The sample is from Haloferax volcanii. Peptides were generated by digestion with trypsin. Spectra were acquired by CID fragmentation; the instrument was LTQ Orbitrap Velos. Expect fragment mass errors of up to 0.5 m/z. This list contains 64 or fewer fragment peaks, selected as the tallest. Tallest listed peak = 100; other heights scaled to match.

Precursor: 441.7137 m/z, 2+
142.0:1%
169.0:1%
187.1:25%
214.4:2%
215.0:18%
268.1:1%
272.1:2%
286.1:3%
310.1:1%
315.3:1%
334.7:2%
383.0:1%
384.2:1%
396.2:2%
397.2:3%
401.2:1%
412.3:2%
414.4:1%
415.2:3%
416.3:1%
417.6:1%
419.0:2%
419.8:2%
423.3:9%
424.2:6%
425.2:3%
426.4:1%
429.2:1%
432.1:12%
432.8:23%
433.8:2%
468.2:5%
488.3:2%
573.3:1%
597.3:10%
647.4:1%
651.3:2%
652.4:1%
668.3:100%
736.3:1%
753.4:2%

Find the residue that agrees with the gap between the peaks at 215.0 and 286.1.
Difference 71.1, in line with alanine (A) (residue mass 71.0).

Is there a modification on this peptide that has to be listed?
No, none.

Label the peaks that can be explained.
[(187.1, "a2"), (215.0, "b2"), (286.1, "b3"), (415.2, "b4"), (416.3, "b4 isotope"), (432.8, "precursor-18^2+"), (597.3, "y5"), (668.3, "y6")]

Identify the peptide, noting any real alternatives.
* DVAEASYK, 99%

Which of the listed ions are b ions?
b2, b3 and b4.

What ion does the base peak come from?
The ion at m/z 668.3 is y6, corresponding to the last 6 residues (AEASYK), charge 1+.